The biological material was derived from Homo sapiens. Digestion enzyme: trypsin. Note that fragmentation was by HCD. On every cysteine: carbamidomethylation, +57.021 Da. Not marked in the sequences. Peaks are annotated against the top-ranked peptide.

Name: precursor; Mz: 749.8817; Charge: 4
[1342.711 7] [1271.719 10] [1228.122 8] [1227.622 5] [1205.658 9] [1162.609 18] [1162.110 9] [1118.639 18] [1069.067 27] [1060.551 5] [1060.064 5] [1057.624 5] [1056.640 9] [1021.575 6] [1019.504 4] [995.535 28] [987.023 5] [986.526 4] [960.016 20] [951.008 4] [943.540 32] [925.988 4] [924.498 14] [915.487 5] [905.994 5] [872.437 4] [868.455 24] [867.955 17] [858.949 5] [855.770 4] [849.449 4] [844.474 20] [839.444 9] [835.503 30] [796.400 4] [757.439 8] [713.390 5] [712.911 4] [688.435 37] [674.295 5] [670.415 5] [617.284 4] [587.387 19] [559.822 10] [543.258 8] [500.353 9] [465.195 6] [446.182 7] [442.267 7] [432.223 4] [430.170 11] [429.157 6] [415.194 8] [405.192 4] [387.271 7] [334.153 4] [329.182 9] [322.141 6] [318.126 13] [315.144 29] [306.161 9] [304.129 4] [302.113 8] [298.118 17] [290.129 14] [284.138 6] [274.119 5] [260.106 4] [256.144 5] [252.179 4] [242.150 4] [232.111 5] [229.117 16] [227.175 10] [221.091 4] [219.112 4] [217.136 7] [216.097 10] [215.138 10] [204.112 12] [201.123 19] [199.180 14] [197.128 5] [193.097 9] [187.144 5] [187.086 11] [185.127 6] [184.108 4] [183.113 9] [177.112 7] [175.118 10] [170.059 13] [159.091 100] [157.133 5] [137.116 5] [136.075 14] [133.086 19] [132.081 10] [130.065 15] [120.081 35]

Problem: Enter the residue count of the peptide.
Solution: Length: 25 residues.

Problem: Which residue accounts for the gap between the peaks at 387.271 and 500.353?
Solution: The spacing comes out at 113.082. That corresponds to leucine or isoleucine (L/I), residue mass 113.084.

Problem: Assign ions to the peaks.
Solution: 175.118: y1; 387.271: y3; 500.353: y4; 587.387: y5; 688.435: y6; 835.503: y7; 1021.575: y8; 1118.639: y9; 559.822: y9 2+; 1205.658: y10; 1342.711: y11; 839.444: y14 2+; 867.955: y15 2+; 924.498: y16 2+; 960.016: y17 2+; 995.535: y18 2+; 1069.067: y19 2+; 1162.110: y20 2+; 1227.622: y21 2+; 229.117: b2; 415.194: b3; 543.258: b4; 674.295: b5; 670.415: y6-H2O; 713.390: y12-H2O 2+; 858.949: y15-H2O 2+; 915.487: y16-H2O 2+; 951.008: y17-H2O 2+; 986.526: y18-H2O 2+; 987.023: y18-NH3 2+; 1060.064: y19-H2O 2+; 1060.551: y19-NH3 2+; 201.123: a2; 157.133: AL-CO internal; 185.127: AL internal; 219.112: FA internal; 232.111: QM-CO internal; 242.150: ALG internal; 256.144: PW-CO internal; 260.106: QM internal; 274.119: DW-CO internal; 284.138: PW internal; 290.129: MW-CO internal; 302.113: DW internal; 306.161: WF-CO internal; 315.144: WQ internal; 318.126: MW internal; 334.153: WF internal; 405.192: WFA internal; 430.170: DWQ internal; 446.182: WQM internal; 465.195: MWF internal; 120.081: F immonium; 159.091: W immonium; 868.455: y15 2+ isotope; 1162.609: y20 2+ isotope; 1228.122: y21 2+ isotope

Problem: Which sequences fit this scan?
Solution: {"LDWQMWFAALGPHTHSPWFTSLVLR": 0.99}

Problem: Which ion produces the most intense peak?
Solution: The annotation at m/z 159.091 is W immonium, which stands for the immonium ion of tryptophan.

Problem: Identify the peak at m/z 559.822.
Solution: The identity of the m/z 559.822 peak is y9 2+: the last 9 residues (PWFTSLVLR), charge 2+.

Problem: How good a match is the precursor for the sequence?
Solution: Error in ppm: +0.7 (calculated m/z 749.8812).

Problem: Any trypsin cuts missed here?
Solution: No, none.